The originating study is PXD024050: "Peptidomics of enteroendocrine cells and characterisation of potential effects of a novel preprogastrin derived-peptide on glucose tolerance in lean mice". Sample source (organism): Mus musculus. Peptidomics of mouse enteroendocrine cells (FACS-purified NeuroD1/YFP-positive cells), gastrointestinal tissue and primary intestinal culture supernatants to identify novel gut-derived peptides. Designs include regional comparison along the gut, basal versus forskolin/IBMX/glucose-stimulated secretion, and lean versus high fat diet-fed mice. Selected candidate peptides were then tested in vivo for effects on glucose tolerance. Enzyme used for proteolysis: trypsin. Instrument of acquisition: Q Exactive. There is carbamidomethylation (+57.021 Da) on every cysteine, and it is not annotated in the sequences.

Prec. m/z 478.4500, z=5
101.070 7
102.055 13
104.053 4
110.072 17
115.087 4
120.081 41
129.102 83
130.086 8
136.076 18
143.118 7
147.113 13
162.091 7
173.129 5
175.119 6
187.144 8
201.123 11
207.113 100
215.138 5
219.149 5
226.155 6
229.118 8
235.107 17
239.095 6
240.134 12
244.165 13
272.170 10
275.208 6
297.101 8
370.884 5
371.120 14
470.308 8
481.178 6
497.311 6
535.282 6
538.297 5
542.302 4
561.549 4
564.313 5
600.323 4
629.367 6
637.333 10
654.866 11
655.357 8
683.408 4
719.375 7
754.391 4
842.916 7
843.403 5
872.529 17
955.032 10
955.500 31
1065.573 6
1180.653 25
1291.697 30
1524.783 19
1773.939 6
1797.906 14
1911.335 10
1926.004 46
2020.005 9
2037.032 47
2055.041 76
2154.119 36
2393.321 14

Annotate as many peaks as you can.
| m/z | ion |
|---|---|
| 147.113 | y1 +K |
| 244.165 | y2 +P |
| 872.529 | y7 |
| 1180.653 | y10 +GNH |
| 654.866 | y11^2+ +Q |
| 719.375 | y12^2+ +E |
| 1524.783 | y13 +S |
| 842.916 | y14^2+ +C |
| 1797.906 | y15 +L |
| 1926.004 | y16 +K |
| 2055.041 | y17 +E |
| 2154.119 | y18 +V |
| 235.107 | b2 +SF |
| 129.102 | y1-H2O |
| 130.086 | y1-NH3 |
| 226.155 | y2-H2O |
| 1291.697 | y11-NH3 |
| 754.391 | y13-NH3^2+ |
| 2037.032 | y17-H2O |
| 207.113 | a2 |
| 201.123 | int(VE-CO) |
| 229.118 | int(VE) |
| 101.070 | imm Q |
| 102.055 | imm E |
| 110.072 | imm H |
| 120.081 | imm F |

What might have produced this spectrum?
SFVEKLCSEQGNHPKFQKPK (firm)

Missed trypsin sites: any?
After K5 and K15; 2 in total.

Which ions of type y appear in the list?
y1, y2, y7, y10, y11, y12, y13, y14, y15, y16, y17 and y18.

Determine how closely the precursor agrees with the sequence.
The expected m/z is 478.4484, making the error +3.4 ppm.